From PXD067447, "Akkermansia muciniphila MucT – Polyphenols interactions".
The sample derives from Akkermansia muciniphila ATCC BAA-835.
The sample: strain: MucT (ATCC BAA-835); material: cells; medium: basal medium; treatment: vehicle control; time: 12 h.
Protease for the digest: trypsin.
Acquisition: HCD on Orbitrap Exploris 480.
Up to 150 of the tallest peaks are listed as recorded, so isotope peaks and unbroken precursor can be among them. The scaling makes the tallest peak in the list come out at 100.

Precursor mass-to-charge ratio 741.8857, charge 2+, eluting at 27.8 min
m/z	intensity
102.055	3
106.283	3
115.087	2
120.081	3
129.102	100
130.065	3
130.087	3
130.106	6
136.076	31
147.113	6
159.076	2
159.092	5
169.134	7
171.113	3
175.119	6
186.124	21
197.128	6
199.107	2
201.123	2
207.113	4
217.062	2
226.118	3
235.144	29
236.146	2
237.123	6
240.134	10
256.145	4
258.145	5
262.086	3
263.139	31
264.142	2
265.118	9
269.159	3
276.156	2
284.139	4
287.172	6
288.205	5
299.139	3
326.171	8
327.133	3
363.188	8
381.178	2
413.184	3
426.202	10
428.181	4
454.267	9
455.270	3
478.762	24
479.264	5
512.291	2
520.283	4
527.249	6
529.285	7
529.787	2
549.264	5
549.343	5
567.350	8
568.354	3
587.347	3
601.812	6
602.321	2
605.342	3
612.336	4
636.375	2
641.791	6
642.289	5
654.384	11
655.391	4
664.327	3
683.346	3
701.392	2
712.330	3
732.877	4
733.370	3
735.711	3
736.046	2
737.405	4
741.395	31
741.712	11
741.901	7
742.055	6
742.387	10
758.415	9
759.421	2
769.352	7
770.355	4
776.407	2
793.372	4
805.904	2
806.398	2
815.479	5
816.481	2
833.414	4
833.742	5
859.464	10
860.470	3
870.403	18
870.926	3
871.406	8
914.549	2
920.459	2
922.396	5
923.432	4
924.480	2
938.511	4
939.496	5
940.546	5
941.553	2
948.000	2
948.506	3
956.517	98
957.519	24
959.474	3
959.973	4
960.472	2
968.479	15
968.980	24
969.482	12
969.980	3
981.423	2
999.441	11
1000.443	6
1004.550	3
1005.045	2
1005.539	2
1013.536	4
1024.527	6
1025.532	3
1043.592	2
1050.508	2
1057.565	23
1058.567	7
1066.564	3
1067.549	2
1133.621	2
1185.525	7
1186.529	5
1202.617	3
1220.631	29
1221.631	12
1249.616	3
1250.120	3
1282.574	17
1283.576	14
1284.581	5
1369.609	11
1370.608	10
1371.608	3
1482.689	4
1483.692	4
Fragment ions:
175.119  y1 +R
288.205  y2 +L
587.347  y5 +GLE
701.392  y6 +N
758.415  y7 +G
859.464  y8 +T
956.517  y9 +P
478.762  y9++
1057.565  y10 +T
529.285  y10++
1220.631  y11 +Y
263.139  b2 +VY
426.202  b3 +Y
527.249  b4 +T
938.511  y9-H2O
939.496  y9-NH3
520.283  y10-H2O++
1202.617  y11-H2O
601.812  y11-H2O++
683.346  y12-H2O++
235.144  a2
732.877  parent-H2O++
171.113  internal GL
199.107  internal TP
237.123  internal YT-CO
265.118  internal YT
299.139  internal YY-CO
327.133  internal YY
428.181  internal YYT
102.055  immonium E
136.076  immonium Y
236.146  a2 M+1
264.142  b2 M+1
479.264  y9++ M+1
529.787  y10++ M+1
759.421  y7 M+1
860.470  y8 M+1
957.519  y9 M+1
1058.567  y10 M+1
1221.631  y11 M+1
Proposed sequence: VYYTPTGNGLELR
Est. probability: 0.99
Modified residues: none | Molecular formula: C67H103N17O21 | Explained intensity: 39% | Backbone bonds with an ion: 9 of 12 | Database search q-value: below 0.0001 | Protein match: Replication-associated recombination protein A (Amuc_0027, B2UL85) | Residues: 425-437 | Taxon: Akkermansia muciniphila
Probable co-eluting peptide: TGKPVEKLSPWETGYWSEK (3+, m/z 741.38): y1 147.113, b2 159.076, y2 276.156, b3 287.172, y3 363.188, y4 549.264, b6 612.336, y5 712.330, y6 769.352, y7 870.403, b9 940.546, y8 999.441, y9 1185.525, y10 1282.574, y11 1369.609, y12 1482.689